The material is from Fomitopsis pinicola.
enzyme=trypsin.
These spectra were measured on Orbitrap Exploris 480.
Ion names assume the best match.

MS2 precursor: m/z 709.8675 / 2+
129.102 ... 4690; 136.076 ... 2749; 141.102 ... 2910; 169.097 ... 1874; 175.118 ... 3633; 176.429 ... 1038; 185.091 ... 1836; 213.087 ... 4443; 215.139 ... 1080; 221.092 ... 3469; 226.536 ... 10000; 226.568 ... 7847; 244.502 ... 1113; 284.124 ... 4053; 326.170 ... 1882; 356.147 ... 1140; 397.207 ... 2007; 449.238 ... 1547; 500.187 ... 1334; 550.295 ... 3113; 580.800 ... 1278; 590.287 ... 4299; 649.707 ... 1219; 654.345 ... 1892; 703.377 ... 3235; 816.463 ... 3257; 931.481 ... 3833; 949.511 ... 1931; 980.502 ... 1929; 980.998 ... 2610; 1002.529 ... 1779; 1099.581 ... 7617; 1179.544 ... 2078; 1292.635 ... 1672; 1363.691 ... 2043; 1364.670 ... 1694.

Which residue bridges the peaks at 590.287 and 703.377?
The spacing of 113.090 matches leucine or isoleucine (L/I), whose residue mass is 113.084.

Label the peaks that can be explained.
y1+ 175.118
y5+ 590.287
y6+ 703.377
y7+ 816.463
y8+ 931.481
y9+ 1002.529
y10+ 1099.581
y10++ 550.295
b2+ 221.092
internal PAD 284.124
internal PADI 397.207
immonium Y 136.076

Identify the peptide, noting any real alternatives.
1. YGVPADIIAQTDR, 99%

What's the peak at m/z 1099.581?
m/z 1099.581 = y10+; the last 10 residues (PADIIAQTDR), charge 1+.

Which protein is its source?
Fatty acid synthase subunit alpha (FOMPIDRAFT_96274, S8EEG1, Fomitopsis schrenkii), residues 3235 to 3247.